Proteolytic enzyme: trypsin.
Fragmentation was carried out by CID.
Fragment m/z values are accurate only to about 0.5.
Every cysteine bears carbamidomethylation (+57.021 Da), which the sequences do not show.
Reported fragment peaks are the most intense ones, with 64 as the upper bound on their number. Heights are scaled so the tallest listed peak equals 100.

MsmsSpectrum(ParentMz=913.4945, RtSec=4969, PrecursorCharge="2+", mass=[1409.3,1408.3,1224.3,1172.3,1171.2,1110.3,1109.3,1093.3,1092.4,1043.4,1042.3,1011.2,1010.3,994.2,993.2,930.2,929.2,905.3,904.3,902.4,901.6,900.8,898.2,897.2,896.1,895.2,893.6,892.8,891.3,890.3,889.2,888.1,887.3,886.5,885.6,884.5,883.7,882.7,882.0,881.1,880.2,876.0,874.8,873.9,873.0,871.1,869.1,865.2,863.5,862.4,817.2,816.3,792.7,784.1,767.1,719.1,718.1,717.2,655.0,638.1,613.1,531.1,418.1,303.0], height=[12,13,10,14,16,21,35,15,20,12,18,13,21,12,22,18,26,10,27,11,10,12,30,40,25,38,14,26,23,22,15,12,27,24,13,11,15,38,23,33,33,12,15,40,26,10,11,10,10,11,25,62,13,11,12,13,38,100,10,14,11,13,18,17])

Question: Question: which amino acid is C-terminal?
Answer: R, that is, arginine.

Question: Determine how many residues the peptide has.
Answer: 15 residues in total.

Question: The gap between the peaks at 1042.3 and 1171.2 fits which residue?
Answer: The distance between the peaks is 128.9, which fits the residue mass of glutamate (E), 129.0.

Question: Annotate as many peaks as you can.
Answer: y2 +QR (303.0) | y3 +D (418.1) | y4 +I (531.1) | y6 +DA (717.2) | y7 +V (816.3) | y8 +L (929.2) | y9 +L (1042.3) | y10 +E (1171.2) | y13^2 +WNL (792.7) | b5 (655.0) | b6 +E (784.1) | b7 +L (897.2) | b8 +L (1010.3) | b9 +V (1109.3) | b10 +D (1224.3) | b5-NH3 (638.1) | b6-NH3 (767.1) | b7-NH3 (880.2) | b9-NH3 (1092.4) | precursor-H2O^2 (904.3) | y6 M+1 (718.1) | y7 M+1 (817.2) | y8 M+1 (930.2) | b8 M+1 (1011.2) | y9 M+1 (1043.4) | b9-NH3 M+1 (1093.3) | b9 M+1 (1110.3) | y10 M+1 (1172.3)

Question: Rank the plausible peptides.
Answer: QIWNLELLVDAIDQR 99%